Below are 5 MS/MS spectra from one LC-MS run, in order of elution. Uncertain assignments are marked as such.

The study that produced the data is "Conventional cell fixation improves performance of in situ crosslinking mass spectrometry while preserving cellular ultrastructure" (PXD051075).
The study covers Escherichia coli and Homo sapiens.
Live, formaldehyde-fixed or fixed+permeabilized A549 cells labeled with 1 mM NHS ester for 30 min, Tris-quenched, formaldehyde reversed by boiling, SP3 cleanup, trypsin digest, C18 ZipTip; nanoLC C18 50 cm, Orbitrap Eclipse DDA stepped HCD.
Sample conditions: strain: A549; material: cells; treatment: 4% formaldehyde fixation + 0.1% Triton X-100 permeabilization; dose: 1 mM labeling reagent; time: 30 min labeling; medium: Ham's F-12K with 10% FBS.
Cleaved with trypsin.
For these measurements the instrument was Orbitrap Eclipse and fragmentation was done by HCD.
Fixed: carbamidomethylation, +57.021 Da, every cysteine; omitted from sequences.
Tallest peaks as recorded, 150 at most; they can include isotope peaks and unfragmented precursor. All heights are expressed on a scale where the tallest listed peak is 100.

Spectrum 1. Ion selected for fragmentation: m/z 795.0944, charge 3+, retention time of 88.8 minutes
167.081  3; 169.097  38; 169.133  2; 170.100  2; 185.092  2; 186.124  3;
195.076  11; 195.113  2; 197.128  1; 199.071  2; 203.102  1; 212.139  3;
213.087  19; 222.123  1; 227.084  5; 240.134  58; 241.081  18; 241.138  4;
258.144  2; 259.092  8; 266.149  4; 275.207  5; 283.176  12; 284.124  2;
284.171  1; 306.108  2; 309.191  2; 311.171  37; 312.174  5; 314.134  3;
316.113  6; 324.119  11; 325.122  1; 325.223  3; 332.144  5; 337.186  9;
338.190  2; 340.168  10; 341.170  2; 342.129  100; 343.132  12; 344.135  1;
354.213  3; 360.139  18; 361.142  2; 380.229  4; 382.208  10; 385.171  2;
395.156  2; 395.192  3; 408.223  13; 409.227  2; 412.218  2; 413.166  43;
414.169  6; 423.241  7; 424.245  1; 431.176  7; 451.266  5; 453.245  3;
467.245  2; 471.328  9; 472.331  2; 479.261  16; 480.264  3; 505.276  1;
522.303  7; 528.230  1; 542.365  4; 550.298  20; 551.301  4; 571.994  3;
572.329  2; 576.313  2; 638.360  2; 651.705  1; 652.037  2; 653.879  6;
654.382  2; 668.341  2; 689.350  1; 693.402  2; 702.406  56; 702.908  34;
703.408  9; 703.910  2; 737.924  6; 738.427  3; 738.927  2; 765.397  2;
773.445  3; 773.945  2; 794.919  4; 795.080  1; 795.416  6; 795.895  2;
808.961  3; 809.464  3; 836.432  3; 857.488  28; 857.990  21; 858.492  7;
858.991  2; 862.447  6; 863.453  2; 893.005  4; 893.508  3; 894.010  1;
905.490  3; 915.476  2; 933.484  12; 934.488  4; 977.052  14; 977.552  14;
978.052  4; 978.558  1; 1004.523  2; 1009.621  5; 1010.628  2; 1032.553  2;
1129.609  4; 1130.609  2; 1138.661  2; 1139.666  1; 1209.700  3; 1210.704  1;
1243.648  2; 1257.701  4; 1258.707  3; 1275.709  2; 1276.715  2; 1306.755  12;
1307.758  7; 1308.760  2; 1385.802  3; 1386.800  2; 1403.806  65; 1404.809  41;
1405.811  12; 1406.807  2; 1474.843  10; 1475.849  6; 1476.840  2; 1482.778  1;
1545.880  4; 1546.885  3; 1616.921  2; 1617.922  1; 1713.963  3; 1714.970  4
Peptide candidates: no reliable match

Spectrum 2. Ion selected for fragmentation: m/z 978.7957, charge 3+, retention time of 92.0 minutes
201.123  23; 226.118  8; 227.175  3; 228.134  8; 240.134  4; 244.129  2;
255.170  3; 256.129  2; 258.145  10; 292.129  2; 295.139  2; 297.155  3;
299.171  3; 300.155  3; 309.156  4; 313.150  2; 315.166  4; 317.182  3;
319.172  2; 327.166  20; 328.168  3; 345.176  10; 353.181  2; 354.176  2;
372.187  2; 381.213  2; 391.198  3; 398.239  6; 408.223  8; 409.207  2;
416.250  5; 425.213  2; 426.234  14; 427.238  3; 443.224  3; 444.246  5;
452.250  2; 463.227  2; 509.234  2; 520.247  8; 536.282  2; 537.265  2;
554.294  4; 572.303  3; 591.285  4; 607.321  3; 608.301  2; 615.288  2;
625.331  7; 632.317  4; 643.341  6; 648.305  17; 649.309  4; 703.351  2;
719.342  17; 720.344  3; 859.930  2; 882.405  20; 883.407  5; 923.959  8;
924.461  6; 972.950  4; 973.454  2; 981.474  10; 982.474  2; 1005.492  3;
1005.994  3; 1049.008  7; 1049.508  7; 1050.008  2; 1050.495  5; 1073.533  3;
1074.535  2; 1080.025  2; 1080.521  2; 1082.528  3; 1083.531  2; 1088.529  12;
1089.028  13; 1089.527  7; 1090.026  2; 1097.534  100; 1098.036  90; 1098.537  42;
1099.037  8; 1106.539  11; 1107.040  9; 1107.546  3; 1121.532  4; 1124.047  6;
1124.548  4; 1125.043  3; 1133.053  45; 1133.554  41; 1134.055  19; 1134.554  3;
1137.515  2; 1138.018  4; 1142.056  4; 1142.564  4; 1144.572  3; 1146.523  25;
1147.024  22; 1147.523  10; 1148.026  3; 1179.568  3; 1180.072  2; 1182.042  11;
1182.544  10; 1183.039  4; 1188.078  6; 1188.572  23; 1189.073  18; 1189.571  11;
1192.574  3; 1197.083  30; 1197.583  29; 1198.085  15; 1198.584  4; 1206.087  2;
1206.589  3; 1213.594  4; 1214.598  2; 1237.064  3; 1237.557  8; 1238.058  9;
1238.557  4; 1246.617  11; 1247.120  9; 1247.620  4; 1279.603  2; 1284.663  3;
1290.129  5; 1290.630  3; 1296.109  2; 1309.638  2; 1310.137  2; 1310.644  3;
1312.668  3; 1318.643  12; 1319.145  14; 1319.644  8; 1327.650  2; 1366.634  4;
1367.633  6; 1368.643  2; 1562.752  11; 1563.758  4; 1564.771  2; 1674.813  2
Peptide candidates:
* SLGSVQAPSYGARPVSSAAS[+79.9663]VYAGAGGSGSR, 98%
Explained peaks: y24-98^2 = 1097.534; y24-98^2 isotope = 1098.036; y25-98^2 = 1133.053; y24-98^2 2nd isotope = 1098.537; y25-98^2 isotope = 1133.554; y26-98^2 = 1197.083; y26-98^2 isotope = 1197.583; y24^2 = 1146.523; b2 = 201.123; y24^2 isotope = 1147.024; b4-18 = 327.166; y10 = 882.405; y25-98^2 2nd isotope = 1134.055; y8 = 648.305; y9 = 719.342; y26-98^2 2nd isotope = 1198.085; b5-18 = 426.234; y29-98^2 isotope = 1319.145; y29-98^2 = 1318.643; y27-98^2 = 1246.617; y18-98 = 1562.752; y25^2 = 1182.042; b4 = 345.176; y11 = 981.474; y24^2 2nd isotope = 1147.523; y25^2 isotope = 1182.544; b3 = 258.145; y27-98^2 isotope = 1247.120; y26-17^2 isotope = 1238.058; int(VQ) = 228.134; y24-98^2 3rd isotope = 1099.037; int(GSV-18) = 226.118; y6 = 520.247; y26-17^2 = 1237.557; y21-98^2 = 923.959; y29-98^2 2nd isotope = 1319.644; b7-18 = 625.331; y23-98^2 = 1049.008; y23-98^2 isotope = 1049.508; y21-98^2 isotope = 924.461; b7 = 643.341; y29^2 = 1367.633; a5 = 416.250; y28-98^2 = 1290.129; b5 = 444.246; y10 isotope = 883.407; y12-98 = 1050.495; int(SVQ) = 315.166; b3-18 = 240.134; y13-98 = 1121.532; y7 = 591.285; y27-98^2 2nd isotope = 1247.620; y18-98 isotope = 1563.758; y25^2 2nd isotope = 1183.039; y26-98^2 3rd isotope = 1198.584; int(PSYGAR) = 632.317; y21^2 = 972.950; y26-17^2 2nd isotope = 1238.557; y16-98 = 1366.634; y24-17^2 = 1138.018; b6-18 = 554.294; y8 isotope = 649.309; y9 isotope = 720.344; int(QAP) = 297.155; y25-98^2 3rd isotope = 1134.554; y22-98^2 isotope = 1005.994; b6 = 572.303; a4 = 317.182; int(VQA) = 299.171; y28-98^2 isotope = 1290.630; b5-18 isotope = 427.238; y14-98 = 1192.574; y26-18^2 = 1237.064; b4-18 isotope = 328.168; y24^2 3rd isotope = 1148.026; int(VYAG) = 391.198; y22-98^2 = 1005.492; y11 isotope = 982.474; int(YGA) = 292.129; y5 = 463.227; y24-18^2 = 1137.515; y3 = 319.172; y15-98 = 1279.603; int(GSVQ) = 372.187; int(APS) = 256.129; y19-98^2 = 859.930; int(GSV) = 244.129; y23-98^2 2nd isotope = 1050.008; y18-98 2nd isotope = 1564.771; y21^2 isotope = 973.454

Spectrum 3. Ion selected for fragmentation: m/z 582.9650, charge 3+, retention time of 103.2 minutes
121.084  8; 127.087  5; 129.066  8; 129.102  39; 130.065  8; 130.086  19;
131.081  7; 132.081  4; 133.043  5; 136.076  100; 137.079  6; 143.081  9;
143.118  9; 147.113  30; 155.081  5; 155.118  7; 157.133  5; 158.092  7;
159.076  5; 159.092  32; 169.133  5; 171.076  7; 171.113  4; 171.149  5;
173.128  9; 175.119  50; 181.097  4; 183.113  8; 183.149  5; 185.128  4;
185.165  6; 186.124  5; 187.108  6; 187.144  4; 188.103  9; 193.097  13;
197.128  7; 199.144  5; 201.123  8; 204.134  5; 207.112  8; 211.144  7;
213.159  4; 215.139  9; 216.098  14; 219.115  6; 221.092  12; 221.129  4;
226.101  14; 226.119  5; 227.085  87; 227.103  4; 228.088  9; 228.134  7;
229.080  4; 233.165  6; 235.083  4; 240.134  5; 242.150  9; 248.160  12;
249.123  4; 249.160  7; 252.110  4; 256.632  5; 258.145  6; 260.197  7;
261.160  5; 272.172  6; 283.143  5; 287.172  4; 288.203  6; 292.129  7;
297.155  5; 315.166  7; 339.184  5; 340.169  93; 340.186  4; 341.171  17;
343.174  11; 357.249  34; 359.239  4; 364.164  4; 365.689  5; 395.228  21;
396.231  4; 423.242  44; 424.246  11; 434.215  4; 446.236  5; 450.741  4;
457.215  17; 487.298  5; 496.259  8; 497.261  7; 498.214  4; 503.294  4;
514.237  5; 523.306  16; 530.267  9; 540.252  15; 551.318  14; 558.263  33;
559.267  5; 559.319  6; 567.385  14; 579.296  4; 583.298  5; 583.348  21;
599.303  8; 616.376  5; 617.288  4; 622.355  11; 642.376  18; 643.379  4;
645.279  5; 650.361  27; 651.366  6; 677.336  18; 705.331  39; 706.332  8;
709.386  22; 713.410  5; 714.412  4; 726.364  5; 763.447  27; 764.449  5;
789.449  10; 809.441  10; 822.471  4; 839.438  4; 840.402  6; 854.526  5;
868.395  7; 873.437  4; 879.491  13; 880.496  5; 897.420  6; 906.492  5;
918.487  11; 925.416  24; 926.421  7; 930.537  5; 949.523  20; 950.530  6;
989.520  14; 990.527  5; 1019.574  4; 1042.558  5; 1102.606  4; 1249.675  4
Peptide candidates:
* RAN[+0.9840]NTFYGLSAGVFTK, 70%
* RANN[+0.9840]TFYGLSAGVFTK, 20%
The site of the modification is ambiguous.
Explained peaks under the best match: imm Y = 136.076; y1-18 = 129.102; b6 = 705.331; b5 = 558.263; y1 = 147.113; b8 = 925.416; y7 = 709.386; y3 = 395.228; y1-17 = 130.086; a6 = 677.336; b4 = 457.215; b5-18 = 540.252; y5 = 551.318; int(SAG) = 216.098; y9 = 879.491; y2 = 248.160; y6 = 622.355; b3 = 343.174; a5 = 530.267; b6 isotope = 706.332; int(AGV) = 228.134; int(SAGV) = 315.166; b8 isotope = 926.421; b7 = 868.395; a7 = 840.402; imm Y isotope = 137.079; a8 = 897.420; int(GLS) = 258.145; int(GLS-18) = 240.134; b5 isotope = 559.267; y10 = 1042.558; y9 isotope = 880.496; y8 = 822.471; y3 isotope = 396.231

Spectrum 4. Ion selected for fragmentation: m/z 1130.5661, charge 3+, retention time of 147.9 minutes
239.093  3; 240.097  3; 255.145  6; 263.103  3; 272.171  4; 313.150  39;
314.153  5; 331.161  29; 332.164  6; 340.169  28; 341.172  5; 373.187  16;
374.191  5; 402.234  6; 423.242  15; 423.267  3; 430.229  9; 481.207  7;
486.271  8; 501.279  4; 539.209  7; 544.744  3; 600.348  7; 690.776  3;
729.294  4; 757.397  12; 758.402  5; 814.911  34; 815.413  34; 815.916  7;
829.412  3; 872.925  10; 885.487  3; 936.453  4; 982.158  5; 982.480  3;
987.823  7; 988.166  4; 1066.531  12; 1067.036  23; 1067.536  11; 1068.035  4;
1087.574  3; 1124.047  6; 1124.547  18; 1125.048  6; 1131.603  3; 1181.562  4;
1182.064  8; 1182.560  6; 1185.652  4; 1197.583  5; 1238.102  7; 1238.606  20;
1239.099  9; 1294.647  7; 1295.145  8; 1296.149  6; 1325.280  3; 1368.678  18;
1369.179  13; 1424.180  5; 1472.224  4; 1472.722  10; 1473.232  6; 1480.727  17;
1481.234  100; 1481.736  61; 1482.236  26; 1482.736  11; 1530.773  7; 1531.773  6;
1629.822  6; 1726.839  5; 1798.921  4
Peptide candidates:
* TTQVPQFILDDFIQN[+0.9840]DRAAECNIVVTQPR, 85%
* another sequence or form, 15%
Explained peaks: b3-18 = 313.150; y14^2 isotope = 815.413; y14^2 = 814.911; b3 = 331.161; y18^2 isotope = 1067.036; p-18^3 = 1124.547; y25^2 = 1480.727; int(PQF) = 373.187; y13^2 = 757.397; y18^2 = 1066.531; y18^2 2nd isotope = 1067.536; y25-17^2 isotope = 1472.722; b4 = 430.229; int(PQFI) = 486.271; y20^2 isotope = 1182.064; y22^2 isotope = 1295.145; y22^2 = 1294.647; y14^2 2nd isotope = 815.916; y21^2 = 1238.102; y5 = 600.348; b3 isotope = 332.164; a4 = 402.234; b14-17 = 1629.822; y25-17^2 2nd isotope = 1473.232; y20^2 2nd isotope = 1182.560; y2-17 = 255.145; y19^2 = 1124.047; b3-18 isotope = 314.153; int(PQF) isotope = 374.191; y4 = 501.279; y16^2 = 936.453; y18^2 3rd isotope = 1068.035; y2 = 272.171; y25-17^2 = 1472.224; y20^2 = 1181.562; int(DF) = 263.103

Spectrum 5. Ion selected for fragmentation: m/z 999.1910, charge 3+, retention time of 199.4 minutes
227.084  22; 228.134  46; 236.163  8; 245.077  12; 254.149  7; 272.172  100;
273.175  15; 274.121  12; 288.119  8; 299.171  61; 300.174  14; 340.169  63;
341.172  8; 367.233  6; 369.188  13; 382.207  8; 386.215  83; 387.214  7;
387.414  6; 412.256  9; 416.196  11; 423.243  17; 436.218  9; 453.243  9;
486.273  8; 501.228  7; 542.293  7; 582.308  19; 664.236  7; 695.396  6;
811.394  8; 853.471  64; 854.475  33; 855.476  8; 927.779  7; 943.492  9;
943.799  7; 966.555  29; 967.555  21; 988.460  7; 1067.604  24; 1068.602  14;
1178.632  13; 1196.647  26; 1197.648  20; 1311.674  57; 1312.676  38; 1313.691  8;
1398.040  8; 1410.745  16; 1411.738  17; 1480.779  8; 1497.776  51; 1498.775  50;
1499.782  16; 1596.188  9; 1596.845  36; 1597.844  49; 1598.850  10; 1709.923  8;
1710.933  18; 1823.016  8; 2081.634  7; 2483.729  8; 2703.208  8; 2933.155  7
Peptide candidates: no confident match